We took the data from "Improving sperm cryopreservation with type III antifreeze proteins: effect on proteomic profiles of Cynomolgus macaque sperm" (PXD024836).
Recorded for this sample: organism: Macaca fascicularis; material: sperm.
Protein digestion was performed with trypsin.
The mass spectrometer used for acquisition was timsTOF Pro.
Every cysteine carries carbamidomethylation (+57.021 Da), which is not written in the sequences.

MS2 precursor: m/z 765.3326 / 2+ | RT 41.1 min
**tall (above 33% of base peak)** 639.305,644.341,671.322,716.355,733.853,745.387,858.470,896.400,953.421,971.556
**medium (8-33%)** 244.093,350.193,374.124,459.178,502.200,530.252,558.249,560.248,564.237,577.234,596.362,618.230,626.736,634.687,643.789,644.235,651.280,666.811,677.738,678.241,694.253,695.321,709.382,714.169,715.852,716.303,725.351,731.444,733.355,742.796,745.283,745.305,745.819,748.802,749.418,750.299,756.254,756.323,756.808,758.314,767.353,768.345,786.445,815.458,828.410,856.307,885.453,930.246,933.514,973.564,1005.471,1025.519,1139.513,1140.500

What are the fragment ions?
ion	m/z
y5	639.305
y6 +E	768.345
y7 +Q	896.400
y8 +G	953.421
y9 +W	1139.513
y10++ +F	643.789
b2 +DQ	244.093
b4 +FW	577.234
b6-NH3	745.283
precursor-H2O++	756.323
precursor-NH3++	756.808

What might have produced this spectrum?
DQFWGQETSFER (confidence 0.99)

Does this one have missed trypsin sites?
None were missed.

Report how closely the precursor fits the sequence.
Theory gives m/z 765.3364; the error is then -5.0 ppm.

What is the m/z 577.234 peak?
The peak at m/z 577.234 is b4: the first 4 residues (DQFW), charge 1+.